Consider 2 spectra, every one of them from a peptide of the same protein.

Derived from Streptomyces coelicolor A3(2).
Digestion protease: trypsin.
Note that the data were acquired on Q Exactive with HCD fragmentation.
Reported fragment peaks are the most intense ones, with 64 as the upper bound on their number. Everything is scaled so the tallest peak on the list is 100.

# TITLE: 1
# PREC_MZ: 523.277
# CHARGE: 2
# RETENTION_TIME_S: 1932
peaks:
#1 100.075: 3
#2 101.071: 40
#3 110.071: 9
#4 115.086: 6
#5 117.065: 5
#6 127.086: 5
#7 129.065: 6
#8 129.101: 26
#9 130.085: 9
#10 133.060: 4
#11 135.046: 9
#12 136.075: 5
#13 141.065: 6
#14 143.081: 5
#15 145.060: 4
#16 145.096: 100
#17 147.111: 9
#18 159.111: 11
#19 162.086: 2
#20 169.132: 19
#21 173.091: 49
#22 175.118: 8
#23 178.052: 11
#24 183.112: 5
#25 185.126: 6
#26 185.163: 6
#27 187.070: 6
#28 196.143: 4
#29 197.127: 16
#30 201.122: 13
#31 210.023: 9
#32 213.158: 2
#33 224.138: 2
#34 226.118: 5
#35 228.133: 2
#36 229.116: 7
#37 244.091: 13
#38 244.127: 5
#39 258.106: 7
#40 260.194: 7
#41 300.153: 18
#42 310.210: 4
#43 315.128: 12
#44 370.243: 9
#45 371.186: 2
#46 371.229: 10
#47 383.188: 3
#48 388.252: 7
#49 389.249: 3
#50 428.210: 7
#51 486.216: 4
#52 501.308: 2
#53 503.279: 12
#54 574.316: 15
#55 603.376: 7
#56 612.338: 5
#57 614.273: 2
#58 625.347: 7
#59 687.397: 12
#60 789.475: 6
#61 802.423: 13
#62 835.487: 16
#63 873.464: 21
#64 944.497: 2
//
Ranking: {"TAADLADQLK": "99%"}
Ions assigned: imm Q at 101.07 | internal AA-CO at 115.09 | y1-H2O at 129.10 | y1-NH3 at 130.09 | internal AA at 143.08 | a2 at 145.10 | y1 at 147.11 | b2 at 173.09 | internal LA at 185.13 | internal AD at 187.07 | internal DL-CO at 201.12 | b3-H2O at 226.12 | internal DL at 229.12 | internal DQ at 244.09 | b3 at 244.13 | internal AAD at 258.11 | y2 at 260.19 | internal ADL at 300.15 | internal ADQ at 315.13 | y3-H2O at 370.24 | y3-NH3 at 371.23 | y3 at 388.25 | internal LADQ at 428.21 | y4 at 503.28 | y5 at 574.32 | y6 at 687.40 | y7 at 802.42 | y8 at 873.46 | y9 at 944.50

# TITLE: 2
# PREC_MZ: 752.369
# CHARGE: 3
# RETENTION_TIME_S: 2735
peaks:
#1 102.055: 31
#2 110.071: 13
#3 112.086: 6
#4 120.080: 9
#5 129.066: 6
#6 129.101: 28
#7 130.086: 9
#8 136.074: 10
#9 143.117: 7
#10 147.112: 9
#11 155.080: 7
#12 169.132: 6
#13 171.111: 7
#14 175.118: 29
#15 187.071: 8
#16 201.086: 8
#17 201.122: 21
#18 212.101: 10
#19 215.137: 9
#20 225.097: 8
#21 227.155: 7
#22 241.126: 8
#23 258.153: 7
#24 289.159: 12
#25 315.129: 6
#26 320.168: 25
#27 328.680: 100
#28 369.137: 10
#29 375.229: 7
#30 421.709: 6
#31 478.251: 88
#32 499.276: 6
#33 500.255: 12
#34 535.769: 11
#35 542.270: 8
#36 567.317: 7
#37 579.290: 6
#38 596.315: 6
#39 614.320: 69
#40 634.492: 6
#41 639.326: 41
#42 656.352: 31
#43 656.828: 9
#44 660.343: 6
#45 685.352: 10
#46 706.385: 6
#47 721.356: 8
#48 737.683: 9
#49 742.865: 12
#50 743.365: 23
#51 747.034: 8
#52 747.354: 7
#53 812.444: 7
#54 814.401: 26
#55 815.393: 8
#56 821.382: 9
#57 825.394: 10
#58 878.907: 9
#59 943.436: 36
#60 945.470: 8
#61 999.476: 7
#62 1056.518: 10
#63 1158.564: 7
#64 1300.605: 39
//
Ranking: {"TRAGLDAEELEDLGEPGGRGGR": "99%"}
Ions assigned: imm E at 102.06 | imm R-NH3 at 112.09 | internal AG at 129.07 | internal GL-CO at 143.12 | internal PG at 155.08 | internal GL at 171.11 | y1 at 175.12 | internal DA at 187.07 | internal AE at 201.09 | internal PGG at 212.10 | b2-NH3 at 241.13 | b2 at 258.15 | y3 at 289.16 | y7-NH3++ at 320.17 | y7++ at 328.68 | y9++ at 421.71 | y10++ at 478.25 | y11++ at 535.77 | y6-NH3 at 542.27 | b6-H2O at 596.32 | b6 at 614.32 | y7-NH3 at 639.33 | y7 at 656.35 | y13++ at 656.83 | b7 at 685.35 | y14++ at 721.36 | b8 at 814.40 | y16++ at 821.38 | y9-NH3 at 825.39 | y17++ at 878.91 | b9 at 943.44 | y20++ at 999.48 | b10 at 1056.52 | b12 at 1300.61

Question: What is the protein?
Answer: RNA helicase (SCO5166, Q9FBJ2).

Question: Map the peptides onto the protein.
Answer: TAADLADQLK (238-247), TRAGLDAEELEDLGEPGGRGGR (382-403).

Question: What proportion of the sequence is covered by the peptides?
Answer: Out of 879 residues, 32; that is 4%.